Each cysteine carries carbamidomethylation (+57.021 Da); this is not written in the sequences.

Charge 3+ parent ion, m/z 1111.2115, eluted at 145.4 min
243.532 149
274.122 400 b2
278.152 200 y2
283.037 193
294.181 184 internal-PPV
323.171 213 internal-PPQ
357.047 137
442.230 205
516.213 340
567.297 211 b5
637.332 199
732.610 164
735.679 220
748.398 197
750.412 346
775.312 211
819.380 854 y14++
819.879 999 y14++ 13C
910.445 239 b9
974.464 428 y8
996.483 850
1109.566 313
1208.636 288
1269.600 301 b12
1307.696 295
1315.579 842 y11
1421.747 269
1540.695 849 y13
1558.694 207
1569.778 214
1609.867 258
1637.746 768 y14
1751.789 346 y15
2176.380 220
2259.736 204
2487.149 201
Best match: LCPPVSGQALMDLVVNPPQPDEPSYTTFMK
Posterior probability: 90%
Next best: none close
Modifications: only the fixed ones
Calculated mass: 3330.5975 Da
Matched intensity: 55%
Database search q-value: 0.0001
Stretches of unproven order: L1-C2, P3-V5, S6-A9, L10-D12, L13-V15, P18-Q19, P20-E22, P23-F28, M29-K30

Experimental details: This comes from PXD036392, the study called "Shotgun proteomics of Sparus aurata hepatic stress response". Species sampled: Sparus aurata. The sample: material: liver; trial: hypoxia; time: 48 h. Digestion: trypsin. Spectrometer: Q Exactive.